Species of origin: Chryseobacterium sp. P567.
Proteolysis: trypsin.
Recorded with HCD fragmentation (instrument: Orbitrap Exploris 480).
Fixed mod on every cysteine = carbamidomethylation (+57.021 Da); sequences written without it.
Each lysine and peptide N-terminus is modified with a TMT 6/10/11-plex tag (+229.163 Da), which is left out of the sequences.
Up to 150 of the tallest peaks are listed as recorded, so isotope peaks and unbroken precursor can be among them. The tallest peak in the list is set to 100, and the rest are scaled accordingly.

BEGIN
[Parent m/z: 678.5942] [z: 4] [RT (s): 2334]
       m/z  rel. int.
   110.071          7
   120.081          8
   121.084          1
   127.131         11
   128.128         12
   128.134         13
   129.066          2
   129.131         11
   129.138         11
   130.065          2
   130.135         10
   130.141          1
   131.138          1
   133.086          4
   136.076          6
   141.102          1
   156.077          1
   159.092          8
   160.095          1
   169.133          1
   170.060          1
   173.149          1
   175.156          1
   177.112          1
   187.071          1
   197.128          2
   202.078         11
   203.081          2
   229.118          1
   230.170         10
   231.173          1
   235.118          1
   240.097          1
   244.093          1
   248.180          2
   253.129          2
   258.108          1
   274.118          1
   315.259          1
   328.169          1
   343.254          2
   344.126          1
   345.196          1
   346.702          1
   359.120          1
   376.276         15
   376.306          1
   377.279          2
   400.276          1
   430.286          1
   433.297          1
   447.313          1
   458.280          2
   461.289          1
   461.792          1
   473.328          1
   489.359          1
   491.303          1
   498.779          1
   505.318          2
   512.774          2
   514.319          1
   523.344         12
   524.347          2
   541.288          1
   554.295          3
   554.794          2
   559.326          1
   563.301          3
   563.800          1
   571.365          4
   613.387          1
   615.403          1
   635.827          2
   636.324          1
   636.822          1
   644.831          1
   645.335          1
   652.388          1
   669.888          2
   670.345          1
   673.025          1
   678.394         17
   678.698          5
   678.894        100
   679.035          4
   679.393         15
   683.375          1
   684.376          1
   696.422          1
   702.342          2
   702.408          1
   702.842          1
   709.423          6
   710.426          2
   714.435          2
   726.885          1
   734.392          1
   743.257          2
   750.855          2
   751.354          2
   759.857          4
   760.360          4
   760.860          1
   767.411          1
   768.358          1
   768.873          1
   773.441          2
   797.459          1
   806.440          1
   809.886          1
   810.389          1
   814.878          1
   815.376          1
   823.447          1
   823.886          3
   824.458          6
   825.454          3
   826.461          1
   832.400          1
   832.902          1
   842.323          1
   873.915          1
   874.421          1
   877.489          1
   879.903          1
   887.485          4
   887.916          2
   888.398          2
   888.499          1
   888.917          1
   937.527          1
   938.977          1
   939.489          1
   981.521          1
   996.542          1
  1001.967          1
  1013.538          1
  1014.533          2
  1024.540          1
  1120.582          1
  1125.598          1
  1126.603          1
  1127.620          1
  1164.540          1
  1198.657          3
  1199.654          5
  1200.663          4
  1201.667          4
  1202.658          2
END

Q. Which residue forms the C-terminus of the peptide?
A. Lysine, symbol K.

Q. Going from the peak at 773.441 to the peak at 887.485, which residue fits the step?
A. The difference is 114.044, which corresponds to asparagine (N), residue mass 114.043.

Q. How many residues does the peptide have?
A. 18 residues in total.

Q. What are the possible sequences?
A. DIIMANHTYN[Deamidated]DQQIDWFK
Conf.: confident

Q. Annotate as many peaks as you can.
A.
ion	m/z
y1	376.28
reporter	128.13
reporter	128.13
y2	523.34
reporter	127.13
reporter	129.13
reporter	129.14
tag ion	230.17
reporter	130.14
immonium W	159.09
immonium F	120.08
immonium H	110.07
immonium Y	136.08
y4	824.46
y3	709.42
b11++	759.86
b3	571.37
b6	887.49
b11++ isotope	760.36
b12++	823.89
y4 isotope	825.45
b8-H2O++	554.30
b8++	563.30
y2 isotope	524.35
b8-H2O++ isotope	554.79
b2	458.28
b10++	702.34
y3 isotope	710.43
b9-H2O++	635.83
b13++	887.92
b11-H2O++	750.86
b11-H2O++ isotope	751.35
y1 isotope	377.28
b7++	512.77
b5	773.44
y3-NH3++	346.70
tag ion isotope	231.17
b8++ isotope	563.80
b11++ 2nd isotope	760.86
b4	702.41
y5	937.53
b7	1024.54
b9-H2O++ isotope	636.32
b9++	644.83
b12-NH3++	815.38
b9++ isotope	645.34
b1	345.20
immonium F isotope	121.08
b8 isotope	1126.60
b12-H2O++	814.88
b9-H2O++ 2nd isotope	636.82
reporter	130.14
ID internal	229.12
DQ internal	244.09
a7	996.54
b10++ isotope	702.84
immonium W isotope	160.10
a2	430.29
y4 2nd isotope	826.46
b8	1125.60
N[Deamidated]DQ internal	359.12
y4-H2O	806.44
b15++	1001.97
reporter	131.14

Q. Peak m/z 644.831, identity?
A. The peak at m/z 644.831 is b9++: the first 9 residues (DIIMANHTY), charge 2+.

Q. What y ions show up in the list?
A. y1, y2, y3, y4 and y5.

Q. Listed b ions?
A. b1, b2, b3, b4, b5, b6, b7, b8, b9, b10, b11, b12, b13 and b15.

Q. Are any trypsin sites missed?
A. None were missed.